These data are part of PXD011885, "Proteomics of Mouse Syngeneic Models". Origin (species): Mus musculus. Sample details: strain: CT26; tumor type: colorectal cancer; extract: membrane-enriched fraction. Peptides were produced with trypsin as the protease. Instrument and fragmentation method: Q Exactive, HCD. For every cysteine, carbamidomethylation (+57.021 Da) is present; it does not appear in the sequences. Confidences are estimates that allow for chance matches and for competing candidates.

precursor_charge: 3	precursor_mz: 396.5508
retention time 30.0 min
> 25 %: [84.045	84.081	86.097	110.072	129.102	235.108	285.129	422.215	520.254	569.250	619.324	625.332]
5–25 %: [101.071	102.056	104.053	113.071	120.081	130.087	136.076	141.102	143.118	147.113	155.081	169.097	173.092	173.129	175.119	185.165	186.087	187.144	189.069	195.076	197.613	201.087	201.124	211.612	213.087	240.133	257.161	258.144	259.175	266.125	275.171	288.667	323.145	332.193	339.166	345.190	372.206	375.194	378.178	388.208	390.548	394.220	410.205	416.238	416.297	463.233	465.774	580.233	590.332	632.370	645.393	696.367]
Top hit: QEVAQDTLRK, high, 99%
Mass error: -0.0 ppm
Explained intensity: 28%
Cleavages seen: 6 of 9
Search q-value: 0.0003
Precursor neutral mass: 1186.631 Da
Peak identities: {"Imm-E-18": 84.045, "Imm-K-17": 84.081, "Imm-L/I": 86.097, "a1": 101.071, "Imm-E": 102.056, "y1-18": 129.102, "y1-17": 130.087, "y1": 147.113, "y4^2": 259.175, "b3-18": 339.166, "y6-17^2": 372.206, "p-18^3": 390.548, "b4-18": 410.205, "y7^2": 416.238, "y3": 416.297, "y8^2": 465.774, "y5": 632.370}